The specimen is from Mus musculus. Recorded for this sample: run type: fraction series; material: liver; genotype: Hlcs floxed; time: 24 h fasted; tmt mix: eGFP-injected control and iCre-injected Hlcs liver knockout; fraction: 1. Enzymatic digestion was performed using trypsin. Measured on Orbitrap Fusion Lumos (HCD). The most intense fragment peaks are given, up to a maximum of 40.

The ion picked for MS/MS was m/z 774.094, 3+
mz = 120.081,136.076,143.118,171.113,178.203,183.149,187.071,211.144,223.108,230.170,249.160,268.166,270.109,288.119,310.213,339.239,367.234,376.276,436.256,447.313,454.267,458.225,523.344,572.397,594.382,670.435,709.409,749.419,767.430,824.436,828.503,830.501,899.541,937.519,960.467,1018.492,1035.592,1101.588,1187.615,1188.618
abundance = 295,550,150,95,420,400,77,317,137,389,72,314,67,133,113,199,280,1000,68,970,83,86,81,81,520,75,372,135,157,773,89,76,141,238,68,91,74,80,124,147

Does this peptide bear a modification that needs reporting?
Yes. Reportable: a TMT 6/10/11-plex tag on K20.

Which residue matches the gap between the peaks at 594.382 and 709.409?
For a gap of 115.027, the match is aspartate (D), with residue mass 115.027.

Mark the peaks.
- 120.081: immonium F
- 136.076: immonium Y
- 143.118: a2
- 171.113: b2
- 183.149: int. PI-CO
- 187.071: int. GE
- 211.144: int. PI
- 230.170: intact tag
- 268.166: int. PLG
- 270.109: int. GET-H2O
- 288.119: int. GET
- 310.213: int. PIV
- 367.234: int. VPLG
- 376.276: y1
- 447.313: y2
- 454.267: int. PLGVS
- 458.225: b5
- 594.382: y3
- 709.409: y4
- 749.419: b8-H2O
- 767.430: b8
- 824.436: y5
- 937.519: y6
- 1187.615: y8
- 1188.618: y8 isotope

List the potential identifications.
GIGETPIVPLGVSYIDDFAK[+229.1629], almost certain, 99%

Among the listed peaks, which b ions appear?
b2, b5 and b8.

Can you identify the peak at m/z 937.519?
m/z: 937.519 | Ion: y6 | Description: the last 6 residues (IDDFAK), charge 1+

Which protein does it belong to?
Solute carrier organic anion transporter family member 1B2 (Slco1b2, Q9JJL3), residues 177 to 196.